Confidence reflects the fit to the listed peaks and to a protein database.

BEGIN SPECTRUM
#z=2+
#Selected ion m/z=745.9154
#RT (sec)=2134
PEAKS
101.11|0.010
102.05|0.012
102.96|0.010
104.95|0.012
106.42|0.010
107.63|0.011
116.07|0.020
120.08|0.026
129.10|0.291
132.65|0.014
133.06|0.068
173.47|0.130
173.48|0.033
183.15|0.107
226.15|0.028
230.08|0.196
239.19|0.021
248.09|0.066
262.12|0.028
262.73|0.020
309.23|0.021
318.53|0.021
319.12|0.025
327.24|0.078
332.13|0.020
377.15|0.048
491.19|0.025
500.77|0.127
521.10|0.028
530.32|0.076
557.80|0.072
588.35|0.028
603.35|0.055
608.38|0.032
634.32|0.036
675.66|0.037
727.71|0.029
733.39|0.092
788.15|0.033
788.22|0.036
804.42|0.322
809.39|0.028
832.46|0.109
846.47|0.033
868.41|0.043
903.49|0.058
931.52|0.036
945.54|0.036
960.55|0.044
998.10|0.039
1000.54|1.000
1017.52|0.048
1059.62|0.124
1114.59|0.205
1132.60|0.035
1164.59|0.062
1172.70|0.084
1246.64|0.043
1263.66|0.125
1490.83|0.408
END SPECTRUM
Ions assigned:
m/z 101.11: a(1)
m/z 102.05: imm(E)
m/z 120.08: imm(F)
m/z 133.06: y(1)
m/z 230.08: y(2)-H2O
m/z 248.09: y(2)
m/z 309.23: b(3)-H2O
m/z 319.12: y(3)
m/z 327.24: b(3)
m/z 530.32: b(9) 2+
m/z 603.35: b(5)
m/z 832.46: b(7)
m/z 960.55: b(8)
m/z 1017.52: y(9)
m/z 1059.62: b(9)
m/z 1164.59: y(10)
m/z 1172.70: b(10)
m/z 1246.64: y(11)-NH3
m/z 1263.66: y(11)
Top candidate: KVVFEQTKVIADN 0.99
Monoisotopic mass: 1489.8140 Da; Error: +1.5 ppm; Share of listed intensity explained: 26%; Cleavages seen: 10 of 12; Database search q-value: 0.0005; Protein: Triosephosphate isomerase (TPI1, P60174); Species: Homo sapiens; Neutral mass: 1489.816 Da
Apparently also in the isolation window: DNFNPVSEERGKV (2+), giving b(3) 377.15, b(4) 491.19, y(5) 588.35, y(7) 804.42, y(8) 903.49, y(9) 1000.54, y(10) 1114.59

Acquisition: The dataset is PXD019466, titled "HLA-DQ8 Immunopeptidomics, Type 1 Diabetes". Taxonomy: Homo sapiens. Sample details: material: B lymphoblastoid cells (EBV-transformed), HLA-DQ8 immunopurified peptides; extract: anti-HLA-DQ immunoaffinity, acid elution. There was no protease digestion in this experiment. Data were collected on Orbitrap Fusion.